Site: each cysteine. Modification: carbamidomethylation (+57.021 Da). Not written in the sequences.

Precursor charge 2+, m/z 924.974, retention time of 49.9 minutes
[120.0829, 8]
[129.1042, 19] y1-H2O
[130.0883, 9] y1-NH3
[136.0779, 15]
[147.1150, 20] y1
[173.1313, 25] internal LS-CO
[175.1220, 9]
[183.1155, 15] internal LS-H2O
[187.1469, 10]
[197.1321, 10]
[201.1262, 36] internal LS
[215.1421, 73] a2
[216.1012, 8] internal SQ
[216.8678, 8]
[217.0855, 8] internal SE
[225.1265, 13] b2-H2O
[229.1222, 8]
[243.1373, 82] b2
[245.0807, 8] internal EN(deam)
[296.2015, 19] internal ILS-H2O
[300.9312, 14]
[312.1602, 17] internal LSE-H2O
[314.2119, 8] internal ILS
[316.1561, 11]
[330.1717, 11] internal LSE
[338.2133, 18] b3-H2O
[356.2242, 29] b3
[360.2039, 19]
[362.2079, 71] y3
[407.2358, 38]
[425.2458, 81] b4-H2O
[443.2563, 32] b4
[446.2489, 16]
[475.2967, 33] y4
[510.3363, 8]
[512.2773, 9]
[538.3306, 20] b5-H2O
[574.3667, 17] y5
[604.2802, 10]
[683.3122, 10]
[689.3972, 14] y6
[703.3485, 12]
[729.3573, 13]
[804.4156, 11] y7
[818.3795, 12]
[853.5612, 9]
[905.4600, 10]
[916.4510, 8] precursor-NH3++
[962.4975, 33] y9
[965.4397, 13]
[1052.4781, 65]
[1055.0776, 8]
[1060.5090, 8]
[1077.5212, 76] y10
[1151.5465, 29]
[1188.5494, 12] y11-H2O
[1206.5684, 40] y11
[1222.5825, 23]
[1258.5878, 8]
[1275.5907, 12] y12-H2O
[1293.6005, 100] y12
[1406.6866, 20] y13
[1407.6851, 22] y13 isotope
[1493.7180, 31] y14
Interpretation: EILSLSEN(deam)GTDDVISQK
ID confidence: 99%
Other candidates: n/a
Mods: deamidation on N8
Elemental formula: C77H129N19O33
Calculated monoisotopic mass: 1847.9000 Da
Intensity explained: 72%
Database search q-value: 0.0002
Protein match: Regulatory protein Spx (Redox-active center Transcription regulation) (spxA, A0A1D2KDF5)
Protein positions: 44-60
Protein's organism: Brochothrix thermosphacta
Measured neutral mass: 1847.933 Da
Order taken from the database: E1-I2, G9-T10, S15-Q16

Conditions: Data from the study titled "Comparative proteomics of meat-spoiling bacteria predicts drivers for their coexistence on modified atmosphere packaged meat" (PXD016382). The peptides come from proteins digested with trypsin. The spectra come from Q Exactive HF-X, and fragmentation was by HCD.